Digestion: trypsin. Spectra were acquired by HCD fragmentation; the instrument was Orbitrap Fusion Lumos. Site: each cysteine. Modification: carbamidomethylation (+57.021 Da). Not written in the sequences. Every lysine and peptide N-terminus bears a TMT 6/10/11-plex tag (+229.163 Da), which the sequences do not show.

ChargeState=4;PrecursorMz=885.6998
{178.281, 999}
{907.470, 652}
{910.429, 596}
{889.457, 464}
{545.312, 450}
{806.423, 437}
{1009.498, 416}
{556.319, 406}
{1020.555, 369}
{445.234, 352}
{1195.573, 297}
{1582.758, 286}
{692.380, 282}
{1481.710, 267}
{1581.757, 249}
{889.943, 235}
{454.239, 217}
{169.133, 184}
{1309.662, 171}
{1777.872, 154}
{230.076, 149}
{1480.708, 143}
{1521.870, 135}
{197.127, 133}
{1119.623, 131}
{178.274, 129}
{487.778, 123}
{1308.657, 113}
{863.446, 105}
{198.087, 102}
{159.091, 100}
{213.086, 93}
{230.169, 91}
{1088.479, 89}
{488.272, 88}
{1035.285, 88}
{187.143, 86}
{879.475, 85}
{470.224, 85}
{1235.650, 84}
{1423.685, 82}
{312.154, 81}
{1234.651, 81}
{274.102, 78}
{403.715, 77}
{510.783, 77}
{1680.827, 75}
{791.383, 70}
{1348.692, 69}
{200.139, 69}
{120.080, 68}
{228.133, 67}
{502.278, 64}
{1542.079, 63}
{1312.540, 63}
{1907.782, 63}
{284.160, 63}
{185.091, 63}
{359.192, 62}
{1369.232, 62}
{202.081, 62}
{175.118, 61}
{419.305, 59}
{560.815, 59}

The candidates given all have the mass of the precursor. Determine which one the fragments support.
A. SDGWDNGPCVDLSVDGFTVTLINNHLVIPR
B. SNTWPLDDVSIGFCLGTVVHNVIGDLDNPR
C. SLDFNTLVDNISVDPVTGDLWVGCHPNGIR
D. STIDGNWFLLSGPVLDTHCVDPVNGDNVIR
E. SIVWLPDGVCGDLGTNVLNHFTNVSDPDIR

Option: C; peptide: SLDFNTLVDNISVDPVTGDLWVGCHPNGIR.

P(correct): 99%
Fragment ions:
ion	m/z
y1+ +R	175.118
y5+	556.319
y8+ +GCH	910.429
y9+ +V	1009.498
y10+ +W	1195.573
y11+ +L	1308.657
y12+ +D	1423.685
y13+ +G	1480.708
y14+ +T	1581.757
y14++	791.383
y15+ +V	1680.827
y16+ +P	1777.872
b3+ +SLD	545.312
b4+ +F	692.380
b5+ +N	806.423
b6+ +T	907.470
b7+ +L	1020.555
b8+ +V	1119.623
b9+ +D	1234.651
b10+ +N	1348.692
a6+	879.475
PV-CO internal	169.133
DP-CO internal	185.091
PV internal	197.127
NI-CO internal	200.139
DN-CO internal	202.081
DP internal	213.086
NI internal	228.133
DN internal	230.076
TGD internal	274.102
VDP internal	312.154
PVTGD internal	470.224
immonium F	120.080
immonium W	159.091
tag ion	230.169
b9+ 13C	1235.650
y11+ 13C	1309.662
y14+ 13C	1582.758